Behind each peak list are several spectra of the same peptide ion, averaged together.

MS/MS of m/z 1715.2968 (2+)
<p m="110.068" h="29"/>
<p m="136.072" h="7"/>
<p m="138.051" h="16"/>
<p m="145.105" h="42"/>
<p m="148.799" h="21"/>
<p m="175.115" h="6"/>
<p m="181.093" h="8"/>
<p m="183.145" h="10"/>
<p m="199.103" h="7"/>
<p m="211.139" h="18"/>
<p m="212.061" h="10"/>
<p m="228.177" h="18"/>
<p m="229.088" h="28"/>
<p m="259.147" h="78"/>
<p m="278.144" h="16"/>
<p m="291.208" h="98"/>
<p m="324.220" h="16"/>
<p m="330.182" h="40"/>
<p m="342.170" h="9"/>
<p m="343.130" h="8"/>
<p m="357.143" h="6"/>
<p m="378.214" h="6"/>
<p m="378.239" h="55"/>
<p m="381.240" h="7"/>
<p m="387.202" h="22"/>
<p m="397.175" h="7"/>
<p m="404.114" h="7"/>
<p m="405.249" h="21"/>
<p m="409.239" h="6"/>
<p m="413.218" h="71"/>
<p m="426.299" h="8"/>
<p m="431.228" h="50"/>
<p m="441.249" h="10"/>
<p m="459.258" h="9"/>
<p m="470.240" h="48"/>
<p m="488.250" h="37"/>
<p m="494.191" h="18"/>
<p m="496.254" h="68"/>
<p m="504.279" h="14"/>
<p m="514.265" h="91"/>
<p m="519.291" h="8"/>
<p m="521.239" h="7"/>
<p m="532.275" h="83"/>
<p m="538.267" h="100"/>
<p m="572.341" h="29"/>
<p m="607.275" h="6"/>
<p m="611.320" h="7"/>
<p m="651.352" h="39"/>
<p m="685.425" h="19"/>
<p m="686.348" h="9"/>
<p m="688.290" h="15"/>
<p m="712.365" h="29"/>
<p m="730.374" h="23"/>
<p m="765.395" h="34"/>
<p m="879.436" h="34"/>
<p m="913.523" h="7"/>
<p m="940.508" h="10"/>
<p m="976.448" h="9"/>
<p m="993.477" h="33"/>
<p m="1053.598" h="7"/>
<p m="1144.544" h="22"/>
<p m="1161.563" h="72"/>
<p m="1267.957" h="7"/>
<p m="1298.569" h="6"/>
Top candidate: [iTRAQ4plex]-NATTPTPILC[Carbamidomethyl]ENNC[Carbamidomethyl]GFYGNPANNNLC[Carbamidomethyl]SK[iTRAQ4plex], 99%
Calculated monoisotopic mass: 3428.5791 Da
Share of listed intensity explained: 72%
Order not fixed by the main ion series: P5-T6, P7-I8, C10-N19, P20-A21
Matched peaks: 136.072 is immonium Y | 145.105 is intact tag | 181.093 is int. TP-H2O | 183.145 is int. PI-CO | 199.103 is int. TP | 211.139 is int. PI | 229.088 is int. NN | 259.147 is b1 | 291.208 is y1 | 324.220 is int. PIL | 330.182 is b2 | 342.170 is int. NNL | 343.130 is int. NNN | 378.239 is y2 | 387.202 is int. ILC[Carbamidomethyl] | 397.175 is int. NPAN | 404.114 is int. C[Carbamidomethyl]EN | 409.239 is int. PTPI | 413.218 is b3-H2O | 431.228 is b3 | 504.279 is a4 | 514.265 is b4-H2O | 521.239 is y3-NH3 | 532.275 is b4 | 538.267 is y3 | 611.320 is b5-H2O | 651.352 is y4 | 712.365 is b6-H2O | 730.374 is b6 | 765.395 is y5 | 879.436 is y6 | 940.508 is b8 | 976.448 is y7-NH3 | 993.477 is y7 | 1053.598 is b9 | 1144.544 is y9-NH3 | 1161.563 is y9

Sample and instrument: The analysed material came from Plasmodium falciparum. The technique used to fragment the peptides was HCD.